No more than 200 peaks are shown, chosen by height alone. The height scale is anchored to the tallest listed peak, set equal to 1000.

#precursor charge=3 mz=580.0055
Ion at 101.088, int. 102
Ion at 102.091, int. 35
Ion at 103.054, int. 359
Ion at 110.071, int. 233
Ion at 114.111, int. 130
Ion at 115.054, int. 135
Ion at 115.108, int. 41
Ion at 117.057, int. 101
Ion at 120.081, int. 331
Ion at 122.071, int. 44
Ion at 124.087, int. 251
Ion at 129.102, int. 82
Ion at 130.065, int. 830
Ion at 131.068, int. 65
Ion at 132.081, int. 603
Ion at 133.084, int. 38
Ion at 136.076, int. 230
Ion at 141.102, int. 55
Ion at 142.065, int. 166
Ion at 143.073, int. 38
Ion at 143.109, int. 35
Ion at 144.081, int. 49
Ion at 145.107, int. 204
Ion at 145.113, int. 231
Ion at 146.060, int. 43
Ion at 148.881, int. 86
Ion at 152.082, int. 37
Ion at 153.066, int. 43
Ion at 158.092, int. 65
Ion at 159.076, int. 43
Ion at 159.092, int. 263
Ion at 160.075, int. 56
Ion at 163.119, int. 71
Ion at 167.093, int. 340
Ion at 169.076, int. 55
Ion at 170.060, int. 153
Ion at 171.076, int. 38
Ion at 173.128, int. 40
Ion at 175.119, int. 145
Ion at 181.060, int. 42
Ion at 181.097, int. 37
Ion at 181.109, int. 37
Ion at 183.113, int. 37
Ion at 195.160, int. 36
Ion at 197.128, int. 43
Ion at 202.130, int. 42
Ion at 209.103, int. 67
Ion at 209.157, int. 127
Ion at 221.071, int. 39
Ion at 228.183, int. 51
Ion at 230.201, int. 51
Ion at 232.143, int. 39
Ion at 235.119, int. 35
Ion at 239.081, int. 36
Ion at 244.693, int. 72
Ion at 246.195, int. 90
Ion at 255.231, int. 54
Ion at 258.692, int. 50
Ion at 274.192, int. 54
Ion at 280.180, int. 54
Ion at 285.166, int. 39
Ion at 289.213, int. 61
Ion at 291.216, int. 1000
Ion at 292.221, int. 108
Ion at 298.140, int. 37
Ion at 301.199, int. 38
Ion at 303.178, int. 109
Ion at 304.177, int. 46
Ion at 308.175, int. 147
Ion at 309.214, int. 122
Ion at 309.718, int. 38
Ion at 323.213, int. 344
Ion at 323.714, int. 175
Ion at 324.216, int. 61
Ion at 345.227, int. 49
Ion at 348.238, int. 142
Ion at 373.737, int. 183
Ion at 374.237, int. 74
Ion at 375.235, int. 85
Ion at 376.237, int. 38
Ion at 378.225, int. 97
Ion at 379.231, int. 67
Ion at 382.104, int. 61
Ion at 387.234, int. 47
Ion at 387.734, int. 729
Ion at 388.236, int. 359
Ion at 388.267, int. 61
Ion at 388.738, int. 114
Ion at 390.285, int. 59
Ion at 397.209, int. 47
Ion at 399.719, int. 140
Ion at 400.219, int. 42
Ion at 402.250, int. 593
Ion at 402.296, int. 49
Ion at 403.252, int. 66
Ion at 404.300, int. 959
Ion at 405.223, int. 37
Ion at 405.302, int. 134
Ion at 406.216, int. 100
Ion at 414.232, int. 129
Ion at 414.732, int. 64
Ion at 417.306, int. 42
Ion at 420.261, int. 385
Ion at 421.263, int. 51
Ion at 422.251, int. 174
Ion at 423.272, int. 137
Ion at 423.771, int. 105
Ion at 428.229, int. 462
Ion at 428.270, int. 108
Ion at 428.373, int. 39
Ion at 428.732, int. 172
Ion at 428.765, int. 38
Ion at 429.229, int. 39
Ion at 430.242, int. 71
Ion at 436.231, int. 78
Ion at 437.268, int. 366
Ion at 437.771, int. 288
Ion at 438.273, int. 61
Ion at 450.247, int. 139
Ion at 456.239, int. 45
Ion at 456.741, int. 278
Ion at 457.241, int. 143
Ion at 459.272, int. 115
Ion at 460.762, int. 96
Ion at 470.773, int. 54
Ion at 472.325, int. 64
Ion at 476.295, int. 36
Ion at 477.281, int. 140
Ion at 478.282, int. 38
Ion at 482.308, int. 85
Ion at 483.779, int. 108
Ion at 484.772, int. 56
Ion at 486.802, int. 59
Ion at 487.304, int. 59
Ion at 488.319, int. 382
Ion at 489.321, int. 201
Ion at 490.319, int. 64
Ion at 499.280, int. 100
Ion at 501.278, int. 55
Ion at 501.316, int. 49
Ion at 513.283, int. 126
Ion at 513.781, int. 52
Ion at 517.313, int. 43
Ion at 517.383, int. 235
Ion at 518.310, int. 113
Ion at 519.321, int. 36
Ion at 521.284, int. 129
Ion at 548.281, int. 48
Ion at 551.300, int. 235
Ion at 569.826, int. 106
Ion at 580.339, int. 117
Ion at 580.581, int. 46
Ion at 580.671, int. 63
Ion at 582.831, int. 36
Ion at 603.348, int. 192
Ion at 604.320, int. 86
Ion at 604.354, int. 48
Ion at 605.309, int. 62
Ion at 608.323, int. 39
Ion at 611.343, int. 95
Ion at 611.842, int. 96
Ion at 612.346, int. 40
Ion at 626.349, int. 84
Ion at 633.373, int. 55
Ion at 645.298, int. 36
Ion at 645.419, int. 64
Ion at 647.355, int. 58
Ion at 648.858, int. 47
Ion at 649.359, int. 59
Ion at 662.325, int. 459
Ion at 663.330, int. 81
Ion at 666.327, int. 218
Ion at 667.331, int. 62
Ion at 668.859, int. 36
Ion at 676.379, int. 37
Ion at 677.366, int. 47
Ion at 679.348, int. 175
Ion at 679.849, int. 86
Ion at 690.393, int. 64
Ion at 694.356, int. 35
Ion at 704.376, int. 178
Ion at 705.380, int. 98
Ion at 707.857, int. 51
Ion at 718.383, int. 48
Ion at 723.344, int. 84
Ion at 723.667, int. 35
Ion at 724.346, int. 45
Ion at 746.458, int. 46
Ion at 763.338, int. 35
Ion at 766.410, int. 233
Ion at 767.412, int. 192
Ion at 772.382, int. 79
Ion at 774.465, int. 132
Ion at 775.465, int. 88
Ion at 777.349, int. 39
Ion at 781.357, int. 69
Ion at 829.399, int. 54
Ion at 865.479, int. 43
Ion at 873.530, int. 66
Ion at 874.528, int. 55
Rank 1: (itraq4)-K(itraq4)VEEVVYDLSIR
Confidence in the match: 0.99
Other contenders: none in contention
Chemical formula: C73[13C]6H132N18[15N]2O23
Error: +1.8 ppm
Matched intensity: 22%
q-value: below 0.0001
From protein: Translin (TSN, Q15631)
Position in protein: 204-215
Organism: Homo sapiens
Precursor neutral mass: 1736.995 Da
Residues whose order the peaks leave open: S10-I11
Matched peaks: 387.73 -> b4^2, 488.32 -> y4, 437.27 -> b5^2, 388.24 -> b4^2+i, 323.21 -> b3^2, 437.77 -> b5^2+i, 766.41 -> y6, 136.08 -> immonium Y, 489.32 -> y4+i, 603.35 -> y5, 767.41 -> y6+i, 323.71 -> b3^2+i, 175.12 -> y1, 774.47 -> b4, 114.11 -> reporter, 209.16 -> b1^2, 388.74 -> b4^2+2i, 775.47 -> b4+i, 375.24 -> y3, 873.53 -> b5, 158.09 -> y1-NH3, 645.42 -> b3, 324.22 -> b3^2+2i, 438.27 -> b5^2+2i, 487.30 -> b6^2+i, 486.80 -> b6^2, 874.53 -> b5+i, 258.69 -> b2^2, 604.35 -> y5+i, 865.48 -> y7, 417.31 -> b1, 115.11 -> reporter, 376.24 -> y3+i

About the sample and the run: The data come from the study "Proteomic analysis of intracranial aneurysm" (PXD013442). Sample: Homo sapiens. The sample: material: brain vessel tissue; groups in itraq mix: control and three intracranial aneurysm subgroups (pooled). Cleavage enzyme: trypsin. The fragmentation method was HCD, and the measurements were made on LTQ Orbitrap.